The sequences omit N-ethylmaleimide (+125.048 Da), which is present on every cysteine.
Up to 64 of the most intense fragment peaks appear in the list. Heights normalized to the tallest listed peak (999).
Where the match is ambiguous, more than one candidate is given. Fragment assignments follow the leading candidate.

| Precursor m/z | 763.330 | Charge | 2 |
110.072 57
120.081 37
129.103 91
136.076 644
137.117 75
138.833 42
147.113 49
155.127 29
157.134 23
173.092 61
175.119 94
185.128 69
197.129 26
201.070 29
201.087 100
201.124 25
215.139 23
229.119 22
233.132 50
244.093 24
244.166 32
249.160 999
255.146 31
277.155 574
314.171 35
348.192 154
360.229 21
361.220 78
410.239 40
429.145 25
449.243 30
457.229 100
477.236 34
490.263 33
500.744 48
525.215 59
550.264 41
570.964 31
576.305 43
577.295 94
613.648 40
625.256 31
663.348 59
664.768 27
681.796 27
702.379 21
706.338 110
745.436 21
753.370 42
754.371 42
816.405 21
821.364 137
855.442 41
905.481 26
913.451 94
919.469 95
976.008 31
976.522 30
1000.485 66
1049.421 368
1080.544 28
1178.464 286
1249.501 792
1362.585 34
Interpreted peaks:
175.119,y1
361.220,y3
490.263,y4
577.295,y5
706.338,y6
821.364,y7
1049.421,y8
525.215,y8^2
1178.464,y9
1249.501,y10
625.256,y10^2
1362.585,y11
681.796,y11^2
277.155,b2
348.192,b3
477.236,b4
249.160,a2
449.243,a4
157.134,internal LA-CO
173.092,internal AE-CO
185.128,internal LA
201.087,internal AE
314.171,internal LAE
429.145,internal AEC
136.076,immonium Y
Best candidate: YLAECDESESVR
Confidence: 99%
Alternatives: none
Elemental formula: C63H96N16O26S; Calculated mass: 1524.6402 Da; Matched intensity: 75%; Cleavages seen: 10 of 11; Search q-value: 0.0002; Source protein: Vacuolar protein sorting-associated protein 45 (Vps45, Q9VHB5); Location: 110-121; Protein's organism: Drosophila melanogaster

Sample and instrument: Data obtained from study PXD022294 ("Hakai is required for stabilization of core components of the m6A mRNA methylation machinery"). Species sampled: Drosophila melanogaster. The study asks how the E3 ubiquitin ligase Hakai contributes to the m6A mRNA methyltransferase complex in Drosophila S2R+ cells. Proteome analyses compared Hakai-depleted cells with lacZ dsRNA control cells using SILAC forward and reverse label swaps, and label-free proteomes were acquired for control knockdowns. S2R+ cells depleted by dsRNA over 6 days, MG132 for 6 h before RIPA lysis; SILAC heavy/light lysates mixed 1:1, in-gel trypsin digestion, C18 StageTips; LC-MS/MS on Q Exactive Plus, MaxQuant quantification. Digestion protease: trypsin. Peptides were fragmented with HCD and the spectra were recorded on Q Exactive Plus.